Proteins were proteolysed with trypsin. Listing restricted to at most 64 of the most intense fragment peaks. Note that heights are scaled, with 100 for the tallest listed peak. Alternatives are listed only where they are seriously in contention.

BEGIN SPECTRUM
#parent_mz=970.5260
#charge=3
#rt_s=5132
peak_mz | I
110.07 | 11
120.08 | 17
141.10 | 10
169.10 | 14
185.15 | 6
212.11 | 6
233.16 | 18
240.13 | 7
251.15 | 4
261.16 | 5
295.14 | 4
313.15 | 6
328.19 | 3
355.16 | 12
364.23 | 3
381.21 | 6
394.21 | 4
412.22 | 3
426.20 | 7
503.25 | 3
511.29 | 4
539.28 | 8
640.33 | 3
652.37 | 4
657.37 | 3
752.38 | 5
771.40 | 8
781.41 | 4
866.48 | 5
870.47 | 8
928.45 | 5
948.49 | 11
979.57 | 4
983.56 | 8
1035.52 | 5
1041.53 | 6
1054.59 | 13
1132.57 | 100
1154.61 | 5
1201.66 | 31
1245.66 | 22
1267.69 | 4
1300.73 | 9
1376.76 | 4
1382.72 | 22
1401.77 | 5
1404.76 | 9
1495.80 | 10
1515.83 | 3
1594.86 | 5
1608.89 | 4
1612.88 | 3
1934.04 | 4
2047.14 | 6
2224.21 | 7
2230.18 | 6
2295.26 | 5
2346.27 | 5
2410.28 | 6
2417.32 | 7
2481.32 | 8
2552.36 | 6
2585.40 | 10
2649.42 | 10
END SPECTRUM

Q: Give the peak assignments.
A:
| m/z | ion |
|---|---|
| 948.49 | y(8) |
| 1035.52 | y(9) |
| 1132.57 | y(10) |
| 1245.66 | y(11) |
| 1382.72 | y(12) |
| 1495.80 | y(13) |
| 1608.89 | y(14) |
| 2224.21 | y(19) |
| 2295.26 | y(20) |
| 2410.28 | y(21) |
| 2481.32 | y(22) |
| 2552.36 | y(23) |
| 2649.42 | y(24) |
| 2047.14 | y(18)-CH4SO |
| 2346.27 | y(21)-CH4SO |
| 2417.32 | y(22)-CH4SO |
| 2585.40 | y(24)-CH4SO |
| 233.16 | a(2) |
| 141.10 | int PA-CO |
| 169.10 | int PA |
| 240.13 | int PAA |
| 251.15 | int LH |
| 355.16 | int PAAD |
| 364.23 | int ILH |
| 381.21 | int PSPV |
| 426.20 | int PAADA |
| 503.25 | int LLEM[+15.9949] |
| 539.28 | int PAADAL |
| 110.07 | imm(H) |
| 120.08 | imm(F) |

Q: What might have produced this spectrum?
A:
1. FLPAADALLEM[+15.9949]IILHLPSPVTAQNYR | very strong

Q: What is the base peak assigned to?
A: Identity of m/z 1132.57: y(10) - the last 10 residues (PSPVTAQNYR), charge 1+.